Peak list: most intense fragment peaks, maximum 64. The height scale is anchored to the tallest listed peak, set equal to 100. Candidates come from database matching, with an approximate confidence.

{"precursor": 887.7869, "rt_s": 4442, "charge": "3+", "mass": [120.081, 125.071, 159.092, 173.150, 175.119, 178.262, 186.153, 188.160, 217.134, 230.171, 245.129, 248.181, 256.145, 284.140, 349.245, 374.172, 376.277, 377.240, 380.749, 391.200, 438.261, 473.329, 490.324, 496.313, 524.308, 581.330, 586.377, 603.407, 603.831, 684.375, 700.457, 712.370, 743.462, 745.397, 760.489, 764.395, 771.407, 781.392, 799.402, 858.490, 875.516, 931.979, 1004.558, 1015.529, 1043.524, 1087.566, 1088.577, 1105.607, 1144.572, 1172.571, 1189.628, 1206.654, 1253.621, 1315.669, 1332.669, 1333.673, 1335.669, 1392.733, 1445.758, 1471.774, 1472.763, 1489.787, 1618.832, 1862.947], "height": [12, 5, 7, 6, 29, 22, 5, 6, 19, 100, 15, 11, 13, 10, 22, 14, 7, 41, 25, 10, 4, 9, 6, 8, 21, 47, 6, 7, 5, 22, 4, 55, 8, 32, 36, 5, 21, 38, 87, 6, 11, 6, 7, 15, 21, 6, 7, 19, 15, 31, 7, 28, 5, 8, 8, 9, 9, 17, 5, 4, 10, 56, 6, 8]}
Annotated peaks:
120.081  F immonium
159.092  W immonium
175.119  y1
217.134  int(PF-CO)
230.171  intact tag
245.129  int(PF)
256.145  int(PW-CO)
284.140  int(PW)
349.245  a1
374.172  int(PFE)
377.240  b1
380.749  y4 2+
438.261  y5 2+
496.313  a2
524.308  b2
581.330  b3
586.377  int(K(tmt)VE)
603.831  y8 2+
684.375  a4
712.370  b4
743.462  y4-NH3
745.397  y10 2+
760.489  y4
771.407  a5
781.392  b5-H2O
799.402  b5
858.490  y5-NH3
875.516  y5
931.979  y13 2+
1004.558  y6
1015.529  a7
1043.524  b7
1088.577  y7-NH3
1105.607  y7
1144.572  a8
1172.571  b8
1189.628  y8-NH3
1206.654  y8
1392.733  y9
1471.774  y10-H2O
1472.763  y10-NH3
1489.787  y10
1618.832  y11
1862.947  y13
Assignment: (tmt)-FFGMSPFEPWTTEDK(tmt)VER
Match confidence: 99%
Chemical formula: C118[13C]8H183N25[15N]2O34S | Theoretical neutral mass: 2660.3351 Da | Precursor mass error: +1.4 ppm | Backbone bonds with an ion: 14 of 17 | Source protein: NADH dehydrogenase [ubiquinone] 1 alpha subcomplex subunit 9, mitochondrial (Ndufa9, G3GUK6) | Residues: 304-321 | Organism: Cricetulus griseus | Measured neutral mass: 2660.339 Da

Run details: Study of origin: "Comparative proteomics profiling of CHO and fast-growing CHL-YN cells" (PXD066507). Source species: Cricetulus griseus. The peptides result from digestion with trypsin. Tandem mass spectra were obtained on Orbitrap Fusion Lumos by means of HCD fragmentation.